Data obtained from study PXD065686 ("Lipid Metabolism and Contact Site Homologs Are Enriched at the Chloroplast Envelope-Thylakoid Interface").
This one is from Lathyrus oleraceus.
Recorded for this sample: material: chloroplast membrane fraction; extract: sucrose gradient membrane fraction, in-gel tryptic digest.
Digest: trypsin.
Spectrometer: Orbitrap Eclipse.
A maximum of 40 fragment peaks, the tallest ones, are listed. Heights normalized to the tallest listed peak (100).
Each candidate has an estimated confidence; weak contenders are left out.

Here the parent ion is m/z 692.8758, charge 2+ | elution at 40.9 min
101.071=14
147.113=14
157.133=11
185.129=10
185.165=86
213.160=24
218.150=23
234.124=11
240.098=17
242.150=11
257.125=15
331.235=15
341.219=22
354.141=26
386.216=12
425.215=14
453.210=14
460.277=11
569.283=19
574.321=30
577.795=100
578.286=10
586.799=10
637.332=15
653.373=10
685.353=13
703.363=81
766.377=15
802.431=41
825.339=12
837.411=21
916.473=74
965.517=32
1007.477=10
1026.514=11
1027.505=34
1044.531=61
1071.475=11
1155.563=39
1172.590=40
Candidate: VIQQNVENELAK
Posterior probability: 99%
Modifications: none
Precursor neutral mass: 1383.737 Da
Stretches of unproven order: V1-I2
Interpreted peaks: y10-H2O++ at 577.795, a2 at 185.165, y6 at 703.363, y8 at 916.473, y9 at 1044.531, y7 at 802.431, y10 at 1172.590, y10-NH3 at 1155.563, y9-NH3 at 1027.505, y5 at 574.321, b2 at 213.160, y2 at 218.150, b3 at 341.219, int(QQ) at 257.125, y3 at 331.235, imm. Q at 101.071, y1 at 147.113, y6-H2O at 685.353, int(IQ) at 242.150, y9-H2O at 1026.514, y4 at 460.277, y10++ at 586.799, y10-NH3++ at 578.286
Probable co-eluting peptide: LAESM(ox)AEFVESR (2+), giving b2 at 185.129, y5 at 637.332, y6 at 766.377, y7 at 837.411, y9 at 1071.475